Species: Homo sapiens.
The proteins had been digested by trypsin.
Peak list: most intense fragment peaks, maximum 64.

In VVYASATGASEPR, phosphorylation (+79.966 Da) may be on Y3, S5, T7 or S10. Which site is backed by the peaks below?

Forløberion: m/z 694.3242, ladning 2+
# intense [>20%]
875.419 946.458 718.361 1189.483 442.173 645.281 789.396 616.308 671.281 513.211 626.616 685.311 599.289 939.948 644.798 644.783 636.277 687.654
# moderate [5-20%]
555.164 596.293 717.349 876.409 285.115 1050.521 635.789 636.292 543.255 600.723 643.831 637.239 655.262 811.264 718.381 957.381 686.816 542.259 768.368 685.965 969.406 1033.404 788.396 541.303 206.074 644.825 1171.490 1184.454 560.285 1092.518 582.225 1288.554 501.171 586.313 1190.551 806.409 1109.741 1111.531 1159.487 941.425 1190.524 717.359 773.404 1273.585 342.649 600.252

There is a fit between b3 at 442.173, y9 at 875.419 and y10 at 946.458 and Y3, and none between b3 at 442.173, y9 at 875.419 and y10 at 946.458 and S5. Supporting ion data: b3 at 442.173, y9 at 875.419 and y10 at 946.458. Fit: Y3, not T7. Modification at Y3 explains b3 at 442.173, y9 at 875.419 and y10 at 946.458; modification at S10 does not. The modification is assigned to Y3: VVY(+79.97)ASATGASEPR.

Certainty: 0.90
Annotated peaks: b3 = 442.173; int. VY(+79.97)AS = 501.171; b4 = 513.211; y5-NH3 = 542.259; b5-H2O = 582.225; y6-NH3 = 599.289; b5 = 600.252; y6 = 616.308; y12-NH3++ = 636.277; y12++ = 644.783; b6 = 671.281; parent-H2O++ = 685.311; y7 = 717.349; y8 = 788.396; y9 = 875.419; y10 = 946.458; b10-H2O = 969.406; y11-H2O = 1171.490; y11 = 1189.483; y12 = 1288.554